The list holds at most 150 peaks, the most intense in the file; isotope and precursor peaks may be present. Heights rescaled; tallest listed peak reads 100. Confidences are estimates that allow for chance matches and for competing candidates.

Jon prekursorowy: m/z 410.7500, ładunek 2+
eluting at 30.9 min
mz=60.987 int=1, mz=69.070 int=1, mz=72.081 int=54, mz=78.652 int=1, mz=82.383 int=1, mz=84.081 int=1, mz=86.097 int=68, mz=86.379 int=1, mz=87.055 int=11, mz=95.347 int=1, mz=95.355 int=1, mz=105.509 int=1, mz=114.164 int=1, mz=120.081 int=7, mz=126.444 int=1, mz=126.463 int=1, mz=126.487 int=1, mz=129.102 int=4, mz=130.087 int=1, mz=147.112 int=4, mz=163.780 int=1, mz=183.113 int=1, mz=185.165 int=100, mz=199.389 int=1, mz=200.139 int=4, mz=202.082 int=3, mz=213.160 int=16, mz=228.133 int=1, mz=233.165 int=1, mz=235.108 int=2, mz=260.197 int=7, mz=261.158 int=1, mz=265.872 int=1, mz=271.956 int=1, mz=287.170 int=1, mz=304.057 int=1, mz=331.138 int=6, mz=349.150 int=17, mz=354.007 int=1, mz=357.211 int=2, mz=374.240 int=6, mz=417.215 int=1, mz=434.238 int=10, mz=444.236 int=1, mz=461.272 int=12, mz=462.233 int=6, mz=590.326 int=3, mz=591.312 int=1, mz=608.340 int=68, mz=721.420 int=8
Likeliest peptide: VIFSNIK
Reliability: 99%
Explained intensity: 95%; Bonds covered: 6 of 6; From protein: Glucanase (SMACR_03724, A0A8S8ZGG9); Protein's organism: Sordaria macrospora; Observed mass: 819.485 Da; Order not fixed by the main ion series: none
Fragment annotation: a2 185.165, y5 608.340, imm L/I 86.097, imm V 72.081, internal-FSN 349.150, b2 213.160, y4 461.272, imm N 87.055, y6 721.420, imm F 120.081, y2 260.197, y3 374.240, internal-IFSN 462.233, internal-FSN-H2O 331.138, y1 147.112, internal-NI-CO 200.139, y1-H2O 129.102, y5-H2O 590.326, internal-SN 202.082, y3-NH3 357.211, internal-FS 235.108, internal-IF-CO 233.165, internal-IF 261.158, imm K-NH3 84.081, y1-NH3 130.087, internal-NI 228.133, y5-NH3 591.312

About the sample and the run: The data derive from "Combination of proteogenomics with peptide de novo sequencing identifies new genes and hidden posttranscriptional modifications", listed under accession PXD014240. The sample was prepared from Sordaria macrospora. Protein digestion was performed with trypsin.